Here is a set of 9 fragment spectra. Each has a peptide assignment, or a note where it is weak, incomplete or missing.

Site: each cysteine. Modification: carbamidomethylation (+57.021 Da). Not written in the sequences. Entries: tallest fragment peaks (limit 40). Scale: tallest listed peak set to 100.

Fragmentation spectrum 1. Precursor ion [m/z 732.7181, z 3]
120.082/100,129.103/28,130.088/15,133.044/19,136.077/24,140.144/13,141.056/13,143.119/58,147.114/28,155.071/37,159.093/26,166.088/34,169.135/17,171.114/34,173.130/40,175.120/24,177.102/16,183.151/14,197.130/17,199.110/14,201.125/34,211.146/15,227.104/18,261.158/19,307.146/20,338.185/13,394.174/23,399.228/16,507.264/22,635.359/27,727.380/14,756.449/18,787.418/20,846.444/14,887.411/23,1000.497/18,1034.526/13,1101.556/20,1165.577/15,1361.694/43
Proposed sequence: LSPTSLVHPVMSTLPELSCK
Confidence: very high, 99%
Other candidates: none
Precursor mass error: -0.2 ppm
Bonds covered: 10 of 19
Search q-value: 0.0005
Precursor neutral mass: 2195.132 Da
Fragment assignments: y1-H2O = 129.103 | y1-NH3 = 130.088 | Imm-C(cam) = 133.044 | y1 = 147.114 | a2 = 173.130 | b2 = 201.125 | y2 = 307.146 | y3 = 394.174 | b4 = 399.228 | y4 = 507.264 | internal PTSLVH = 635.359 | y7 = 846.444 | y9 = 1034.526 | y10 = 1165.577 | y12 = 1361.694

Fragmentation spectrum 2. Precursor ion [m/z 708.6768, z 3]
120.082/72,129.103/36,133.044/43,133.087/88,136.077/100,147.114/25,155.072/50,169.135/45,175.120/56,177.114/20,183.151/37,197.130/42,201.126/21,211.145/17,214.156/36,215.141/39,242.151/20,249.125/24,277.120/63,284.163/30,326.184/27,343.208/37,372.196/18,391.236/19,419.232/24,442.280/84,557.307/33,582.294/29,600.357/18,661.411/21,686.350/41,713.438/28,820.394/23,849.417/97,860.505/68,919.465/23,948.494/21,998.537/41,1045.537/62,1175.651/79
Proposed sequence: EPPLYYGVCPVYEDVPAR
Confidence: very high, 99%
Other candidates: none
Precursor mass error: +2.4 ppm
Bonds covered: 10 of 17
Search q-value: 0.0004
Precursor neutral mass: 2123.009 Da
Fragment assignments: Imm-C(cam) = 133.044 | Imm-Y = 136.077 | y1 = 175.120 | y3-NH3 = 326.184 | y3 = 343.208 | b4-H2O = 419.232 | y4 = 442.280 | y5 = 557.307 | b5-H2O = 582.294 | y6 = 686.350 | b7 = 820.394 | y7 = 849.417 | b8 = 919.465 | y8 = 948.494 | y9 = 1045.537

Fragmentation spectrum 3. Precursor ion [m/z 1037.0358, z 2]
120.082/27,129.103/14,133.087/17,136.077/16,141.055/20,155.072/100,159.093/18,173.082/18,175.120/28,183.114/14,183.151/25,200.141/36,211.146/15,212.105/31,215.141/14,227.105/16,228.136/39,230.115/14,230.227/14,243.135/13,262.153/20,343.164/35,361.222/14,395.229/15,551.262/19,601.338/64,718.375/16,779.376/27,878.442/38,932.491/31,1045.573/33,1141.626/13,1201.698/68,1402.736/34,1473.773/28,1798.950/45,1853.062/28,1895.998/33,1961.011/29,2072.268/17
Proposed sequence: LPPEVANFM[Oxidation]QLVELDVSR
Confidence: high, 90%
Other candidates: none
Precursor mass error: -2.0 ppm
Bonds covered: 5 of 17
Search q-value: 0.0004
Precursor neutral mass: 2072.057 Da
Fragment assignments: Imm-F = 120.082 | y1 = 175.120 | a2 = 183.151 | b2 = 211.146 | y2 = 262.153 | y3 = 361.222 | y6 = 718.375 | y10-CH4SO = 1141.626 | y12-CH4SO = 1402.736 | y13-CH4SO = 1473.773 | y16-CH4SO = 1798.950 | y17-CH4SO = 1895.998

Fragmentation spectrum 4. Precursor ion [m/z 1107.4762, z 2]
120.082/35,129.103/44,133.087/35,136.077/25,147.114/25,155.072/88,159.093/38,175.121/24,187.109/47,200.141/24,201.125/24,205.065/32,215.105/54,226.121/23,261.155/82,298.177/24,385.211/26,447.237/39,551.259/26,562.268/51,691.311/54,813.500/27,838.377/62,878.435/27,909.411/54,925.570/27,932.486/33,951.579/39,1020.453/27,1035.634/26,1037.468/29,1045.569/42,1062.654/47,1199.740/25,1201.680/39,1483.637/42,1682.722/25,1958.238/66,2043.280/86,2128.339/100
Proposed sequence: DVLGM[Oxidation]AQDEMAQAFEDWNK
Confidence: very high, 99%
Other candidates: none
Precursor mass error: -1.2 ppm
Bonds covered: 12 of 18
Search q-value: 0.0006
Precursor neutral mass: 2212.938 Da
Fragment assignments: Imm-F = 120.082 | y1-H2O = 129.103 | y1 = 147.114 | Imm-W = 159.093 | a2 = 187.109 | internal GM[Oxidation] = 205.065 | b2 = 215.105 | y2 = 261.155 | b4 = 385.211 | y3 = 447.237 | y4 = 562.268 | y5 = 691.311 | y6 = 838.377 | y7 = 909.411 | y8-NH3 = 1020.453 | y8 = 1037.468 | y12 = 1483.637 | y14 = 1682.722

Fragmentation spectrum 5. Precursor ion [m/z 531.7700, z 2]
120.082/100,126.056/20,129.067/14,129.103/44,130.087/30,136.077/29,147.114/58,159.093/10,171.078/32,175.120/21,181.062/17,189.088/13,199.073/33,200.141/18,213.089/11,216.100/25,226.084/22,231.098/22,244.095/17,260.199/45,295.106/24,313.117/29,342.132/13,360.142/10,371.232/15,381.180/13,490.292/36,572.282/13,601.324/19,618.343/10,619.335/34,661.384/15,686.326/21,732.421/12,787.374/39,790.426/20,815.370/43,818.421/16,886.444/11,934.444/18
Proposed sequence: ESNLETELK
Confidence: very high, 99%
Other candidates: none
Precursor mass error: +1.3 ppm
Bonds covered: 5 of 8
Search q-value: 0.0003
Precursor neutral mass: 1061.525 Da
Fragment assignments: y1-H2O = 129.103 | y1-NH3 = 130.087 | y1 = 147.114 | a2 = 189.088 | b2-H2O = 199.073 | y2 = 260.199 | b3-H2O = 313.117 | internal ETE-H2O = 342.132 | internal ETE = 360.142 | y3-H2O = 371.232 | y4 = 490.292 | y5-H2O = 601.324 | y5 = 619.335 | y6 = 732.421

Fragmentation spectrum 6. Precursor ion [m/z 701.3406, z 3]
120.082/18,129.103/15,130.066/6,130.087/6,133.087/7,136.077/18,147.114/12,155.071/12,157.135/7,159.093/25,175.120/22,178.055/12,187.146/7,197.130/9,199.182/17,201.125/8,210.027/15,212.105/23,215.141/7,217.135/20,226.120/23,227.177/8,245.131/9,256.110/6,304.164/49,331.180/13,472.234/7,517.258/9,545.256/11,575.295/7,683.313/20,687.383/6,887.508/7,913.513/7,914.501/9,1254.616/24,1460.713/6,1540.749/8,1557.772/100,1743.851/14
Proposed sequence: GGPFWPQVTLNSQDRDER
Confidence: high, 90%
Other candidates: none
Precursor mass error: +1.1 ppm
Bonds covered: 7 of 17
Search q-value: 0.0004
Precursor neutral mass: 2101.000 Da
Fragment assignments: Imm-F = 120.082 | Imm-W = 159.093 | y1 = 175.120 | internal TL-CO = 187.146 | internal TL-H2O = 197.130 | internal VT = 201.125 | b3 = 212.105 | internal TL = 215.141 | internal PF-CO = 217.135 | internal PQ = 226.120 | internal PF = 245.131 | y2 = 304.164 | a5 = 517.258 | b5 = 545.256 | y4 = 575.295 | y12 = 1460.713 | y13-NH3 = 1540.749 | y13 = 1557.772 | y14 = 1743.851

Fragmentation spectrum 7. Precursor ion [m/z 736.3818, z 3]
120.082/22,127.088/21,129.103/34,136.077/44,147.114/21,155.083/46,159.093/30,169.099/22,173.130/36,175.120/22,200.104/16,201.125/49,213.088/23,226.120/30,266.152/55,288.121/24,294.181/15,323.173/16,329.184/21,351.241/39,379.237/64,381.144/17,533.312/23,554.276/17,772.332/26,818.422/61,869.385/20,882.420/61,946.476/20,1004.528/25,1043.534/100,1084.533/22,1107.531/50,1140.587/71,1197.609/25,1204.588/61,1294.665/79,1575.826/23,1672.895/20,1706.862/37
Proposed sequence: TVQAAPPALPGPPGAPVNM[Oxidation]YSR
Confidence: high, 90%
Other candidates: none
Precursor mass error: +1.4 ppm
Bonds covered: 6 of 21
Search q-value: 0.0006
Precursor neutral mass: 2206.124 Da
Fragment assignments: Imm-Y = 136.077 | a2 = 173.130 | y1 = 175.120 | b2 = 201.125 | internal PGA = 226.120 | internal APP = 266.152 | internal PPGA = 323.173 | b3 = 329.184 | internal PPAL = 379.237 | internal PPALPG = 533.312 | y7-CH4SO = 818.422 | y7 = 882.420 | y9-CH4SO = 946.476 | y10-CH4SO = 1043.534 | y10 = 1107.531 | y11-CH4SO = 1140.587 | y12-CH4SO = 1197.609 | y11 = 1204.588 | y13-CH4SO = 1294.665 | y17-CH4SO = 1672.895

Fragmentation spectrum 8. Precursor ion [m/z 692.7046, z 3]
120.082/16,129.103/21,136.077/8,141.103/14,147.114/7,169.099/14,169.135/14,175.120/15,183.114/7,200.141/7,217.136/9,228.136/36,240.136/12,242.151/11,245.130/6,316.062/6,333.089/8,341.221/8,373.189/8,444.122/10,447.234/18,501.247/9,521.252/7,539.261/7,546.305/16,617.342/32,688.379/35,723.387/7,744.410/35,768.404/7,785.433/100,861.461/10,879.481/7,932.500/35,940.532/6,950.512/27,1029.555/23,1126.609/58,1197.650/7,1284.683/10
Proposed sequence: INLAAATHSAPPFPAAVGSQR
Confidence: very high, 99%
Other candidates: none
Precursor mass error: +0.4 ppm
Bonds covered: 13 of 20
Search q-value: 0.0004
Precursor neutral mass: 2075.092 Da
Fragment assignments: Imm-F = 120.082 | internal AP-CO = 141.103 | internal AP = 169.099 | y1 = 175.120 | a2 = 200.141 | internal PF-CO = 217.136 | b2 = 228.136 | internal PAA = 240.136 | internal AAV = 242.151 | internal PF = 245.130 | b3 = 341.221 | y3-NH3 = 373.189 | y4 = 447.234 | y5 = 546.305 | y6 = 617.342 | y7 = 688.379 | y8-NH3 = 768.404 | y8 = 785.433 | b9-H2O = 861.461 | b9 = 879.481 | y9 = 932.500 | b10 = 950.512 | y10 = 1029.555 | y11 = 1126.609 | y12 = 1197.650 | y13 = 1284.683

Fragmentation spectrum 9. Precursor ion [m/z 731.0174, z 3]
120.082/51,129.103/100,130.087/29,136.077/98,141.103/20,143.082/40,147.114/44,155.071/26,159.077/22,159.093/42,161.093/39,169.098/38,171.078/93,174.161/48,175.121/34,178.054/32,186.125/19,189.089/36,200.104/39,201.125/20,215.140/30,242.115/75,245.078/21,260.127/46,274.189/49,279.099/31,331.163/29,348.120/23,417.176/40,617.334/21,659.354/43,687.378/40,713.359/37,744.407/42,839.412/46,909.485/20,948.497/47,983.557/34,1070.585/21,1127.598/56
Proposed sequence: TSAAAQLDELM[Oxidation]AHLTEM[Oxidation]QAK
Confidence: low, 60%
Other candidates: none
Precursor neutral mass: 2190.030 Da
Fragment assignments: y1-H2O = 129.103 | y1-NH3 = 130.087 | y1 = 147.114 | a2 = 161.093 | b2-H2O = 171.078 | b2 = 189.089 | y2-NH3 = 201.125 | b3-H2O = 242.115 | b3 = 260.127 | b4 = 331.163 | y8-CH4SO = 909.485

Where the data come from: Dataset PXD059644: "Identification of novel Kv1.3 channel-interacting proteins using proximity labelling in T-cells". Sample source (organism): Homo sapiens. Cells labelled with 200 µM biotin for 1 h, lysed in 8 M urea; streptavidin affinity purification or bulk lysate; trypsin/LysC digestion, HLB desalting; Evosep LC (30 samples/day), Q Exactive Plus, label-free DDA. Protein digestion was performed with trypsin. Peaks come from MaxQuant's processed lists, in which most multiply charged fragments are given as 1+.